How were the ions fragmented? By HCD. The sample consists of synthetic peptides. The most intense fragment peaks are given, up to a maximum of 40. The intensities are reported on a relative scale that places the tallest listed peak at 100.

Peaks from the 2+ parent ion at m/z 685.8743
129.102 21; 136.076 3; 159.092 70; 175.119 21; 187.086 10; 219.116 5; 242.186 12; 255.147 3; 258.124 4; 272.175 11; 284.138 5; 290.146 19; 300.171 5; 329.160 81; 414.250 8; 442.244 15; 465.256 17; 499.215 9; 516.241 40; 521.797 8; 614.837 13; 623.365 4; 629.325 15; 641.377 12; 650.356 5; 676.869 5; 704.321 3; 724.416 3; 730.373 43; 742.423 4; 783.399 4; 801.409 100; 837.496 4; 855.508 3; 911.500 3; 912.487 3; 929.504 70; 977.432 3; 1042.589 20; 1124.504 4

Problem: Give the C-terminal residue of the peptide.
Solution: Arginine (R).

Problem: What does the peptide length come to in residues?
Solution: A total of 12 residues.

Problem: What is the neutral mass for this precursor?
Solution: (m/z − 1.00728) × 2 = 1369.734 Da.

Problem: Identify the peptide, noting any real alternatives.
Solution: AAWLKATIPEDR
Match confidence: firm, 99%

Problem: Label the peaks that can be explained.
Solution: 175.119 = y1 +R; 290.146 = y2 +D; 516.241 = y4 +PE; 629.325 = y5 +I; 730.373 = y6 +T; 801.409 = y7 +A; 929.504 = y8 +K; 465.256 = y8++; 1042.589 = y9 +L; 521.797 = y9++; 614.837 = y10++ +W; 650.356 = y11++ +A; 329.160 = b3 +AAW; 442.244 = b4 +L; 641.377 = b6 +KA; 742.423 = b7 +T; 855.508 = b8 +I; 499.215 = y4-NH3; 783.399 = y7-H2O; 911.500 = y8-H2O; 623.365 = b6-H2O; 724.416 = b7-H2O; 837.496 = b8-H2O; 414.250 = a4; 676.869 = precursor-H2O++; 242.186 = internal-LK; 258.124 = internal-AW; 272.175 = internal-WL-CO; 300.171 = internal-WL; 159.092 = Imm-W

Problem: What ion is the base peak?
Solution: The annotation at m/z 801.409 is y7, which stands for the last 7 residues (ATIPEDR), charge 1+.